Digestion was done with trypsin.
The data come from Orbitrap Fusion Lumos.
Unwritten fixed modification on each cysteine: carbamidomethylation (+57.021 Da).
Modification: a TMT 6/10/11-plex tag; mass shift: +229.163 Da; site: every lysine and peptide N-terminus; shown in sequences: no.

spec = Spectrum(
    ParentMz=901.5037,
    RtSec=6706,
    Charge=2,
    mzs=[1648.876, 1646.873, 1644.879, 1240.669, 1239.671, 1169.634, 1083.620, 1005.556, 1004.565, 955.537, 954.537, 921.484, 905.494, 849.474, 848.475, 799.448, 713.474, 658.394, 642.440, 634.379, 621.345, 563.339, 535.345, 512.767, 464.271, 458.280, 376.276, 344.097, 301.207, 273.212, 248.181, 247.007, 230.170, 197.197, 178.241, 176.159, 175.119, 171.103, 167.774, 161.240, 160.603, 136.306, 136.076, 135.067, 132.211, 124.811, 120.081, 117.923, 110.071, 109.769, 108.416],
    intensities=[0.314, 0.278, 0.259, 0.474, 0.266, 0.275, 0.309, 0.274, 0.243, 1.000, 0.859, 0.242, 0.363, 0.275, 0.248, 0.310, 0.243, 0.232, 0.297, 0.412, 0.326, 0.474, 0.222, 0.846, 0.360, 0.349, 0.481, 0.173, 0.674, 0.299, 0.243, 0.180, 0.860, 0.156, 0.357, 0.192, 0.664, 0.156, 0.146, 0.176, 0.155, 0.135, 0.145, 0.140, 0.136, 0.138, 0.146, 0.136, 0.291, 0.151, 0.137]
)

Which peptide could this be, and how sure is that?
1. AYVAVDGVPQGVLER | firm, 99%

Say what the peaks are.
175.12 is y1, 954.54 is y9, 1239.67 is y12, 301.21 is b1, 464.27 is b2, 563.34 is b3, 634.38 is b4, 848.48 is b6, 905.49 is b7, 1004.57 is b8, 273.21 is a1, 535.35 is a3, 136.08 is immonium Y, 230.17 is intact tag, 955.54 is y9 13C

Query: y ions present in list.
y1, y9 and y12.